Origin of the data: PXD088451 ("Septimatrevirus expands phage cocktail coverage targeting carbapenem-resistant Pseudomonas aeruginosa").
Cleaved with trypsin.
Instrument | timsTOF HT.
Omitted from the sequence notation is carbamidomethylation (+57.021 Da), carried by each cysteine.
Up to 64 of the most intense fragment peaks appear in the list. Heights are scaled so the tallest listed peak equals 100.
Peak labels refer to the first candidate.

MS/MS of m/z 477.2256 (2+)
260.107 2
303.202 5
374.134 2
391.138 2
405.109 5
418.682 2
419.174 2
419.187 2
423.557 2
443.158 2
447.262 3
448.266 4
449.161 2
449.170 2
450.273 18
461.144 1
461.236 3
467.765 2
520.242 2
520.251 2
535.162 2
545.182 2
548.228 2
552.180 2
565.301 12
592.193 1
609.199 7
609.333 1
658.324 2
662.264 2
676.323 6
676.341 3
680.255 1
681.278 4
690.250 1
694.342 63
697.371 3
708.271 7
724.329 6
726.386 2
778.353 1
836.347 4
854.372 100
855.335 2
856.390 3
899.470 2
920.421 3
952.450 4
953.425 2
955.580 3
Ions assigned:
* 303.202 = y3
* 450.273 = y4
* 565.301 = y5
* 694.342 = y6
* 854.372 = y7
* 260.107 = b2
* 708.271 = b6
* 676.323 = y6-H2O
* 836.347 = y7-H2O
* 418.682 = y7-H2O²⁺
* 419.174 = y7-NH3²⁺
* 690.250 = b6-H2O
* 405.109 = CED internal
* 449.170 = EDFG internal
* 552.180 = CEDF internal
First choice: VCEDFGVK [99%]
Formula: C41H64N10O14S
Matched intensity: 72%
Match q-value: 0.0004
Measured neutral mass: 952.437 Da
Residues whose order the peaks leave open: V7-K8